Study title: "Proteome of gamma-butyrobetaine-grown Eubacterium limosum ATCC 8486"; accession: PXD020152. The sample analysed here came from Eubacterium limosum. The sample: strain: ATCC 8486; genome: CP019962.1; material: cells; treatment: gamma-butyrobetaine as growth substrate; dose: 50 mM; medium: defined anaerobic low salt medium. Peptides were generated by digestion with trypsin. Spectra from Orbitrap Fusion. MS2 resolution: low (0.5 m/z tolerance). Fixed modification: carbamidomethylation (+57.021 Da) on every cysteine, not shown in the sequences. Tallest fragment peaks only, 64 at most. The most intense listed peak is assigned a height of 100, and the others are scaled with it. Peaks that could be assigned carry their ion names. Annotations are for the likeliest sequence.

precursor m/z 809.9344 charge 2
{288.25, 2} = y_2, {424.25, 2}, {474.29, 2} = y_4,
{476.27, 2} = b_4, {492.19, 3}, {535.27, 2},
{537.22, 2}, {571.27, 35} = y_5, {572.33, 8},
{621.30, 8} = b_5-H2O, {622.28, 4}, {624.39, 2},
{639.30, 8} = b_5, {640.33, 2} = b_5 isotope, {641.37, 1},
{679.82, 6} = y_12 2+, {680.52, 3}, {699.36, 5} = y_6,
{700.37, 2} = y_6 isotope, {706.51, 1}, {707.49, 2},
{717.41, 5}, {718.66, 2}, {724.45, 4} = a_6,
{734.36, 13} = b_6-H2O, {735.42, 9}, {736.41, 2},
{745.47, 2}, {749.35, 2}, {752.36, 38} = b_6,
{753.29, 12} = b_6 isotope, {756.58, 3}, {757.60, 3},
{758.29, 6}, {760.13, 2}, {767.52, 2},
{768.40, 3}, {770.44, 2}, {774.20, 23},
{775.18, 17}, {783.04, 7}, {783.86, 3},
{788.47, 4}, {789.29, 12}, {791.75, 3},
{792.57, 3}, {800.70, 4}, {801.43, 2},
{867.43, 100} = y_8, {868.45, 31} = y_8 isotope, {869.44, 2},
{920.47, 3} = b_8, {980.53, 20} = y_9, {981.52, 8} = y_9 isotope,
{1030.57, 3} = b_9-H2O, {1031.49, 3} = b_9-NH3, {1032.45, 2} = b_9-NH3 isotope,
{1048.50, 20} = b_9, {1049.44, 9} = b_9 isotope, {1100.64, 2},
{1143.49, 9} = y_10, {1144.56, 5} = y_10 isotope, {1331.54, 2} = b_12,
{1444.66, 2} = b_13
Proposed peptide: FLSQYLPAQPGEIR, 99%
PTMs: none
Molecular formula: C75H115N19O21
Calculated monoisotopic mass: 1617.8515 Da
Cleavages seen: 9 of 13
Order taken from the database: F1-L2, S3-Q4, P7-A8, G11-E12